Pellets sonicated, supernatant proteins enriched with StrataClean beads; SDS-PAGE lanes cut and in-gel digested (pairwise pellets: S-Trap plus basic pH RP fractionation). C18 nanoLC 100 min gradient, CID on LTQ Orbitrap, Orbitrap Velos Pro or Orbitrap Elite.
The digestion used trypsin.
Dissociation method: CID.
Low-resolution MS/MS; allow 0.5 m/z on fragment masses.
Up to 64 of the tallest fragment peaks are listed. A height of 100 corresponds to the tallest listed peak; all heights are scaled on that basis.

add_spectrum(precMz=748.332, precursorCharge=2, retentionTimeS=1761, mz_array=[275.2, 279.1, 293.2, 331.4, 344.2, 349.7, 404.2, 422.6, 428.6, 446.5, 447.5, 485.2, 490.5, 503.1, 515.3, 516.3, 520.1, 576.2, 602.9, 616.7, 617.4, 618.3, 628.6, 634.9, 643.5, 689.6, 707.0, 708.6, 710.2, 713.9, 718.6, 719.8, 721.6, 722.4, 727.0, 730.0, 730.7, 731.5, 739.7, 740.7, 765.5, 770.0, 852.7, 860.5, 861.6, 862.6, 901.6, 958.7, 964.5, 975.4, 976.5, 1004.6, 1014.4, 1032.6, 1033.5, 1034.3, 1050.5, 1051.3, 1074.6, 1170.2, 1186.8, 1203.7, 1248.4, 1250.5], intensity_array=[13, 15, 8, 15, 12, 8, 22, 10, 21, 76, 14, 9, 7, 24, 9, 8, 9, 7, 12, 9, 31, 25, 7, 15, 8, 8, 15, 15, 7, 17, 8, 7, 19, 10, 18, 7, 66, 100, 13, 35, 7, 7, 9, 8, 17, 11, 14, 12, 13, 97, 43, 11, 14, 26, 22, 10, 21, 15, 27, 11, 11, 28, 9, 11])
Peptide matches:
  EYEVDENGNPTTK, near certain
Modified residues: none; Share of listed intensity explained: 47%; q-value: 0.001; Neutral mass: 1494.649 Da
Peak identities: b2-H2O (275.2); b2 (293.2); b3-H2O (404.2); y4 (446.5); y4 isotope (447.5); y6 (617.4); y7 (731.5); parent-H2O++ (739.7); b6 (765.5); y8 (860.5); y9 (975.4); y9 isotope (976.5); b9-H2O (1032.6); b9 (1050.5); b9 isotope (1051.3); y10 (1074.6); y11 (1203.7); b11 (1248.4)